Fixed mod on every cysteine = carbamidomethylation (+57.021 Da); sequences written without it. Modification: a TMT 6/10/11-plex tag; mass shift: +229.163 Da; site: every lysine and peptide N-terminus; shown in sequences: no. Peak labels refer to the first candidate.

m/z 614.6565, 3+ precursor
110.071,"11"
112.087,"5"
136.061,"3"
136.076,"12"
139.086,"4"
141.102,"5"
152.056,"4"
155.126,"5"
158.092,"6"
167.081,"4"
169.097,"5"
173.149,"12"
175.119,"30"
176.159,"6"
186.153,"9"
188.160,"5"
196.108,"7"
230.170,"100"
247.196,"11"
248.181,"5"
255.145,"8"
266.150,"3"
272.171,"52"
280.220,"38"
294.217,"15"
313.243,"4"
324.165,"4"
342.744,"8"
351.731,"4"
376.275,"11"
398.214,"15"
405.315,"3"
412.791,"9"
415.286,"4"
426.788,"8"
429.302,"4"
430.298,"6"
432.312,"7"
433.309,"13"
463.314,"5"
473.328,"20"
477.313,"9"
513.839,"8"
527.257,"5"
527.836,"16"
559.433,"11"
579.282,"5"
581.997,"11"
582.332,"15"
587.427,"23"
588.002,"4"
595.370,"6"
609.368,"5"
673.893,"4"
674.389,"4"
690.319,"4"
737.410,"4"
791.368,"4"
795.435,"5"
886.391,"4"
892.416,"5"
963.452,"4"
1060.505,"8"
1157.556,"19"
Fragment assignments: {"112.087": "imm R-NH3", "136.076": "imm Y", "141.102": "internal PA-CO", "158.092": "y1-NH3", "169.097": "internal PA", "175.119": "y1", "230.170": "intact tag", "255.145": "y2-NH3", "266.150": "internal PPA", "272.171": "y2", "294.217": "b1++", "342.744": "b2++", "398.214": "y4-H3PO4", "426.788": "b4++", "477.313": "b5++", "527.257": "y5-H3PO4", "527.836": "b6++", "559.433": "a1", "579.282": "y11-H3PO4++", "581.997": "precursor-H3PO4+++", "582.332": "precursor-H3PO4+++ isotope", "587.427": "b1", "609.368": "b7++", "673.893": "b8++", "674.389": "b8++ isotope", "690.319": "y6-H3PO4", "791.368": "y7-H3PO4", "892.416": "y8-H3PO4", "963.452": "y9-H3PO4", "1060.505": "y10-H3PO4", "1157.556": "y11-H3PO4"}
Best match: KPPATTYEGS(+79.97)PR
Match confidence: 99%
Modifications: phosphorylation on S10
Calculated monoisotopic mass: 1840.9490 Da
Explained intensity: 63%
Taxon: Homo sapiens

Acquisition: Organism(s): Homo sapiens. Peptides were produced with trypsin as the protease. The experiment used Q Exactive as its mass spectrometer.